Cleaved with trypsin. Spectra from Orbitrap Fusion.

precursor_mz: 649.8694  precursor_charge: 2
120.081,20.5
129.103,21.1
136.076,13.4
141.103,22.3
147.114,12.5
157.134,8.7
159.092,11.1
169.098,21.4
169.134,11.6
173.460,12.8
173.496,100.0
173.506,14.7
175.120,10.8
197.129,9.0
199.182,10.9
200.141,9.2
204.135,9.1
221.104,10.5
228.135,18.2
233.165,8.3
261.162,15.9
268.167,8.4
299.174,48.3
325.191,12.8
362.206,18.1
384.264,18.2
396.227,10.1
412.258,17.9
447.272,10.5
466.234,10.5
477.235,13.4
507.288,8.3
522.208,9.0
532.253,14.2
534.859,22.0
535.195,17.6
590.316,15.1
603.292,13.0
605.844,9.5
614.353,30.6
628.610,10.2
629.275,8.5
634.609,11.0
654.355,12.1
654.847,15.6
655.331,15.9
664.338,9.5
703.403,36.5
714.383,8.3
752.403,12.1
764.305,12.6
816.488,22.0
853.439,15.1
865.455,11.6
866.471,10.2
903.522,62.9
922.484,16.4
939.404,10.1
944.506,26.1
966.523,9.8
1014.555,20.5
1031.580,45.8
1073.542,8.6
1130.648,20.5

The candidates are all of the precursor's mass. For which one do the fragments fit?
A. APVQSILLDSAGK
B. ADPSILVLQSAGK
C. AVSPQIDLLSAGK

Answer: A
Matched b and y ion counts: 14 for A, 4 for B and 6 for C.

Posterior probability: 0.99
Peak identities: y1 at 147.11, y2 at 204.14, y4 at 362.21, y5 at 477.24, y6 at 590.32, y7 at 703.40, y8 at 816.49, y9 at 903.52, y10 at 1031.58, y11 at 1130.65, y12^2 at 614.35, b2 at 169.10, b3 at 268.17, b4 at 396.23, y1-H2O at 129.10, y10-NH3 at 1014.56, y10-H2O^2 at 507.29, y12-NH3^2 at 605.84, b5-NH3 at 466.23, a2 at 141.10, int PVQ at 325.19